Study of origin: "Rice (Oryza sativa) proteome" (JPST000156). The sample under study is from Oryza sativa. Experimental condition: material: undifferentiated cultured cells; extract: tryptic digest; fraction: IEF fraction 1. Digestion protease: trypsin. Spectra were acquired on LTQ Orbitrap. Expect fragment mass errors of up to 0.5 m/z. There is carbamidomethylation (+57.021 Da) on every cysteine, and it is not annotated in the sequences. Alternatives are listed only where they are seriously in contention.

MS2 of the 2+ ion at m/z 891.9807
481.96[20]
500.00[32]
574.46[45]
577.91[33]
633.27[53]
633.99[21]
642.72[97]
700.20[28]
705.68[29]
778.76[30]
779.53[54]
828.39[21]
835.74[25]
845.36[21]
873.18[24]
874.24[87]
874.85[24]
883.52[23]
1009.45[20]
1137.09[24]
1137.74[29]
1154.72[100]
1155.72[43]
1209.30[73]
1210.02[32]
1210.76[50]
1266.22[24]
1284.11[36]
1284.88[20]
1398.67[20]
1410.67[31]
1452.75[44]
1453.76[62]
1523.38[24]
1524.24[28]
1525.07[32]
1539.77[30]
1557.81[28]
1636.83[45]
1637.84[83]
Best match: ILSADEPVLRDNEALK
Estimated probability: 0.99
Alternative assignments: -
Formula: C77H131N21O27
Monoisotopic mass: 1781.9523 Da
Error: -3.1 ppm
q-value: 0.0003
Observed mass: 1781.947 Da
Residues whose order the peaks leave open: L2-A4, P7-L9, R10-D11, N12-E13, A14-L15
Fragment assignments:
mz,ion
574.46,y5
845.36,y7
1154.72,y10
577.91,y10 2+
642.72,y11 2+
1398.67,y12
700.20,y12 2+
835.74,y15 2+
1452.75,b13
1636.83,b15
828.39,y7-NH3
1137.74,y10-NH3
1539.77,y14-NH3
1155.72,y10 iso1